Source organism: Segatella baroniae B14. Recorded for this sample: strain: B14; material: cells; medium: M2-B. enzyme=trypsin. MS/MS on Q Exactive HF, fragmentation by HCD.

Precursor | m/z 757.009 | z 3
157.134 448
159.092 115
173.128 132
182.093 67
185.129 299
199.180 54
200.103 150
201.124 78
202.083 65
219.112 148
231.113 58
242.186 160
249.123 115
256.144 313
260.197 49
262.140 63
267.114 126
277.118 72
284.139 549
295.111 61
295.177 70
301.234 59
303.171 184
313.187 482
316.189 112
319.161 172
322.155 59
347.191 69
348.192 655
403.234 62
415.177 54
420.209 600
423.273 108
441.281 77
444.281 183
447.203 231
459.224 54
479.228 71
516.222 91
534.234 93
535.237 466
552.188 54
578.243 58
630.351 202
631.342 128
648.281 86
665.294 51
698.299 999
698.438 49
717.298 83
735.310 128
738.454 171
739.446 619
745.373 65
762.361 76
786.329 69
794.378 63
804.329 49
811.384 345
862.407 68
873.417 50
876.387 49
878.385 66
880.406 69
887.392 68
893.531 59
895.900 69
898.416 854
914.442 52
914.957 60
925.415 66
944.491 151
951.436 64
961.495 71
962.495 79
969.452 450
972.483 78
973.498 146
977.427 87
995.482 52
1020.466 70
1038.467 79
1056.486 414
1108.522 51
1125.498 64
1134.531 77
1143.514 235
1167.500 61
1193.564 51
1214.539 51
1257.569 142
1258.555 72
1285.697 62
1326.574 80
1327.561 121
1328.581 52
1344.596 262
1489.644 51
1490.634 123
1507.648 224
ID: AIYMPWYSNSSASLYDTGDK, probability 99%
Mods: none | Share of listed intensity explained: 63% | Bond coverage: 16 of 19 | Protein match: Putative lipoprotein (PBR_0365, D8DY16) | Position in protein: 372-391 | Precursor neutral mass: 2268.005 Da | Order taken from the database: A1-I2, P5-W6, D19-K20
Fragment ions: 157.134 -> a2+, 159.092 -> Imm-W, 173.128 -> internal SL-CO, 185.129 -> b2+, 201.124 -> internal SL, 202.083 -> internal SN, 256.144 -> internal PW-CO, 262.140 -> y2+, 267.114 -> internal YM-CO, 284.139 -> internal PW, 295.111 -> internal YM, 319.161 -> y3+, 348.192 -> b3+, 415.177 -> internal MPW, 420.209 -> y4+, 447.203 -> internal PWY, 479.228 -> b4+, 534.234 -> internal PWYS, 535.237 -> y5+, 578.243 -> internal YMPW, 648.281 -> internal PWYSN, 698.299 -> y6+, 735.310 -> internal PWYSNS, 762.361 -> b6+, 811.384 -> y7+, 880.406 -> y8-H2O+, 887.392 -> y16-NH3++, 895.900 -> y16++, 898.416 -> y8+, 925.415 -> b7+, 951.436 -> y9-H2O+, 969.452 -> y9+, 1038.467 -> y10-H2O+, 1056.486 -> y10+, 1125.498 -> y11-H2O+, 1143.514 -> y11+, 1257.569 -> y12+, 1326.574 -> y13-H2O+, 1327.561 -> y13-NH3+, 1344.596 -> y13+, 1489.644 -> y14-H2O+, 1490.634 -> y14-NH3+, 1507.648 -> y14+